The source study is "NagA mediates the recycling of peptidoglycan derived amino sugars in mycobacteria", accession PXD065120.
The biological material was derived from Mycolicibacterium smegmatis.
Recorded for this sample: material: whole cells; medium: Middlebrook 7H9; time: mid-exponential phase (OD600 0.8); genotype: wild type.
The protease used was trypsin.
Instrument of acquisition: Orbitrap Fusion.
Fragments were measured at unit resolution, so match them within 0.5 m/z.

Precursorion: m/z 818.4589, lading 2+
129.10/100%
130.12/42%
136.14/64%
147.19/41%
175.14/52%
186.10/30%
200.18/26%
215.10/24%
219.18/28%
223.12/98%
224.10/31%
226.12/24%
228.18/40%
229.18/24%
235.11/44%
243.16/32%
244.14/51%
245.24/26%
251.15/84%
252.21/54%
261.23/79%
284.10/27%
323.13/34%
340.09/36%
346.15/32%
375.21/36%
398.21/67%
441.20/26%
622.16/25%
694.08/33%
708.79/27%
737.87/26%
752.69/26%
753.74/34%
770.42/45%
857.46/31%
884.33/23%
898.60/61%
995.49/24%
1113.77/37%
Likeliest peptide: SYFLNIKGPELLNK (confidence 90%)
PTMs: none | Error: +0.0 ppm | Bond coverage: 6 of 13 | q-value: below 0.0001 | Organism: Mycolicibacterium smegmatis | Order not shown by the fragments: S1-Y2, L4-I6, G8-L12
Interpreted peaks:
147.19,y1 +K
261.23,y2 +N
770.42,y7
898.60,y8 +K
251.15,b2 +SY
398.21,b3 +F
129.10,y1-18
243.16,y2-18
223.12,a2
136.14,imm Y